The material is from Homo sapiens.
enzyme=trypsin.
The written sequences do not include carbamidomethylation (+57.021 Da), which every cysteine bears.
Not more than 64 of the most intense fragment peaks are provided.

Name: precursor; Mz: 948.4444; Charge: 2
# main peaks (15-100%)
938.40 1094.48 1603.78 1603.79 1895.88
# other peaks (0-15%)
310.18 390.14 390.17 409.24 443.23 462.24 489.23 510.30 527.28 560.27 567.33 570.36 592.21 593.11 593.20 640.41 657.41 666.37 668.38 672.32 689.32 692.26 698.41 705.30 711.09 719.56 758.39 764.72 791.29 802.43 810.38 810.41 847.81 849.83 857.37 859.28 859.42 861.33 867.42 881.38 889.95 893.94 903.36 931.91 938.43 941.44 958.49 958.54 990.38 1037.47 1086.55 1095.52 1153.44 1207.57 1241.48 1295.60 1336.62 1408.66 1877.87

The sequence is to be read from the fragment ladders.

The precursor appears at m/z 948.4444 with charge 2+; its neutral mass is 1894.874 Da.

From a start of water plus a proton (19.018), the y ions read from the C-terminal end:
y2 310.18: +291.16 = perhaps K + Y (order unknown)
y3 409.24: +99.06 = V
y4 510.30: +101.06 = T
y 881.38: +371.08 = unidentified residues
y 938.40: +57.02 = G
y 1037.47: +99.07 = V
y 1094.48: +57.01 = G
y 1207.57: +113.09 = L/I
y 1336.62: +129.05 = E
y 1603.78: +267.16 = unidentified residues
Final y -> MH+: 292.10 = perhaps E + Y (order unknown)

The b-ion series, read from the N-terminus, with a start of 1.007 (one proton):
b 390.17: +389.16 = unidentified residues
b 489.23: +99.06 = V
b 560.27: +71.04 = A
b 689.32: +129.05 = E
b 859.42: +170.10 = perhaps A + V, or G + L/I (order unknown)
b 958.49: +99.07 = V
b 1086.55: +128.06 = perhaps Q, or A + G (order unknown)

Joining the ladders at b 390.17 and y 1603.78: 97.06 = P
Joining the ladders at b 1086.55 and y 881.38: 71.04 = A
Joining the ladders at b 1086.55 and y 510.30: 300.04 = unidentified residues

These steps get as far as <gap 292.10>PVAELGVGA<gap 300.04>TV<gap 291.16>, leaving the gaps open. Any L could be I.

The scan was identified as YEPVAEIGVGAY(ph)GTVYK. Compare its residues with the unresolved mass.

292.10 Da is YE, whose residues add up to 292.106.
300.04 Da is Y(ph)G, whose residues add up to 300.051.
291.16 Da is YK, whose residues add up to 291.158.
Whole peptide: calculated 1894.875 Da, measured 1894.874.

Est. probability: 98%
Ions assigned: y2 310.18, y3 409.24, y4 510.30, y7 881.38, y8 938.40, y9 1037.47, y10 1094.48, y11 1207.57, y12 1336.62, y15 1603.78, b3 390.17, b4 489.23, b5 560.27, b6 689.32, b8 859.42, b9 958.49, b11 1086.55, p 1895.88